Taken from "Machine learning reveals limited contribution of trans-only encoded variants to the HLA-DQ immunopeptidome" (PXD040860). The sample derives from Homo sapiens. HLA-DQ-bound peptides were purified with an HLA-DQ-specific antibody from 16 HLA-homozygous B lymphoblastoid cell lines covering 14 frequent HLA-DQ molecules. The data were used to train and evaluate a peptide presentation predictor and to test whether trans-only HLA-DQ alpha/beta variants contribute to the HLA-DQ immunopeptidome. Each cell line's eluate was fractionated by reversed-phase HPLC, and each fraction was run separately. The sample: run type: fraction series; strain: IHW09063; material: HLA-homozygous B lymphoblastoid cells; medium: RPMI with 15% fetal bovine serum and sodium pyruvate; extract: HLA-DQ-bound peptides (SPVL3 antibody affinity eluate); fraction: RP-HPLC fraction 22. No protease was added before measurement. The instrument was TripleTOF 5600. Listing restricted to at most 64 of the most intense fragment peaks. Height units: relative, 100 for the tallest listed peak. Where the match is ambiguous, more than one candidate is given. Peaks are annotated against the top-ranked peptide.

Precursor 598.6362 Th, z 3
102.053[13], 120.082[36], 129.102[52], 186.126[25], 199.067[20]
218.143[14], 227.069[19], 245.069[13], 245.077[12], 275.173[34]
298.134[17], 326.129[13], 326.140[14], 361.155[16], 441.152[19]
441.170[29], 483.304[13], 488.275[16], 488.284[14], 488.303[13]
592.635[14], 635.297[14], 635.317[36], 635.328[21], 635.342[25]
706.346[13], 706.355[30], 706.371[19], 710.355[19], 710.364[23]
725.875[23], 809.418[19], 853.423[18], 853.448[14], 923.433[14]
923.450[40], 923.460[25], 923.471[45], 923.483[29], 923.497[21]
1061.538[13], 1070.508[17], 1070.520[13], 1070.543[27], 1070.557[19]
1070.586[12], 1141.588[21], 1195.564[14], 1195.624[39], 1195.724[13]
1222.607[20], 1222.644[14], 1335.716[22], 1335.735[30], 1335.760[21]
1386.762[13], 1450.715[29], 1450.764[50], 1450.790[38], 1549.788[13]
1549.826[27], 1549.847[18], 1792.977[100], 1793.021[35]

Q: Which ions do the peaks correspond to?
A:
| m/z | ion |
|---|---|
| 275.173 | y3 |
| 488.284 | y5 |
| 635.317 | y6 |
| 706.355 | y7 |
| 853.423 | y8 |
| 1222.644 | y11 |
| 1335.716 | y12 |
| 1450.764 | y13 |
| 725.875 | y13++ |
| 1549.826 | y14 |
| 245.077 | b2 |
| 1386.762 | y13-CH4SO |
| 227.069 | b2-H2O |
| 326.140 | b3-H2O |
| 441.170 | b4-H2O |
| 710.355 | b6-H2O |
| 809.418 | b7-H2O |
| 923.460 | b8-H2O |
| 1070.520 | b9-H2O |
| 102.053 | a1 |
| 592.635 | precursor-H2O+++ |
| 361.155 | M(+15.99)NV internal |
| 483.304 | LRVN internal |
| 120.082 | immonium F |

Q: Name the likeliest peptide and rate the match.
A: EDVDLRVNFAM(+15.99)NVGKA (confidence 0.99)

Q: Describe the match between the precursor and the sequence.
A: We calculate m/z 598.6332, so the error is +5.0 ppm.